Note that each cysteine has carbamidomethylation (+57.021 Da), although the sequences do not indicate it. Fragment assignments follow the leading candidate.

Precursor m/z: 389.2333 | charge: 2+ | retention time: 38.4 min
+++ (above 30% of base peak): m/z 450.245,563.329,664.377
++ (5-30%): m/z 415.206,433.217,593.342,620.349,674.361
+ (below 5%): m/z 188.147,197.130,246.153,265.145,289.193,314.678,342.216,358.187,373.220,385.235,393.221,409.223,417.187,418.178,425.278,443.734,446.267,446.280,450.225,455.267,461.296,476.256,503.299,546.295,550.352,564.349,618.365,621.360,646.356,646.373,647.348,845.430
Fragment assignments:
* 197.13 = b2-H2O
* 246.15 = y2
* 393.22 = y3
* 433.22 = y4-NH3
* 450.25 = y4
* 563.33 = y5
* 647.35 = y6-NH3
* 664.38 = y6
Proposed sequence: LTIGFAR (confidence 99%)
Modifications: none; Calculated monoisotopic mass: 776.4545 Da; Mass error: -3.1 ppm; Explained intensity: 72%; Source protein: glycogen phosphorylase (NEF87_001504, A0ABY6HNY2); Species: Candidatus Lokiarchaeum; Neutral mass: 776.452 Da; Order not fixed by the main ion series: A6-R7

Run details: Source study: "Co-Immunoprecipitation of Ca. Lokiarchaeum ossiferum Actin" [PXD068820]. The sample was sourced from Candidatus Lokiarchaeum ossiferum. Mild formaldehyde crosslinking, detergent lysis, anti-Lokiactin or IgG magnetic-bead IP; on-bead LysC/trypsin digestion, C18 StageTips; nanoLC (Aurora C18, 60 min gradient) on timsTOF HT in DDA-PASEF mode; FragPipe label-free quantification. Experimental condition: material: formaldehyde-crosslinked cell lysate; treatment: anti-Lokiactin antibody pull-down; extract: immunoprecipitation, on-bead digest. Digestion protease: trypsin. Spectra were acquired on timsTOF HT.